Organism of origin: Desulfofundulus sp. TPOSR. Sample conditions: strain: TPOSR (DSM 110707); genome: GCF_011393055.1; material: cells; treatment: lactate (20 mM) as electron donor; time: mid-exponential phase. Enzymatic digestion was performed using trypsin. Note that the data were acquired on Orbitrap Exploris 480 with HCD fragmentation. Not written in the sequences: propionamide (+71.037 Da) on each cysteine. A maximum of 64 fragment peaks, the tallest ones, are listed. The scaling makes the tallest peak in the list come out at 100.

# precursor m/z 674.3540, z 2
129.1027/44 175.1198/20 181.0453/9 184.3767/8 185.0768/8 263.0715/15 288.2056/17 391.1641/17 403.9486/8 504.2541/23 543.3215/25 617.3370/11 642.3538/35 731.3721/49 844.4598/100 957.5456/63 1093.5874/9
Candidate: M(ox)DKILANEEIR, probability 0.99
PTMs: oxidation on M1 | Elemental formula: C56H98N16O20S | Precursor mass error: +5.2 ppm | Matched intensity: 81% | Cleavages seen: 6 of 10 | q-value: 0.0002 | Order taken from the database: M1-D2, A6-E9
Fragment matches:
* 844.4598 = y7
* 957.5456 = y8
* 731.3721 = y6
* 642.3538 = p-CH4SO++
* 543.3215 = y9++
* 504.2541 = b4
* 175.1198 = y1
* 288.2056 = y2
* 391.1641 = b3
* 263.0715 = b2
* 617.3370 = b5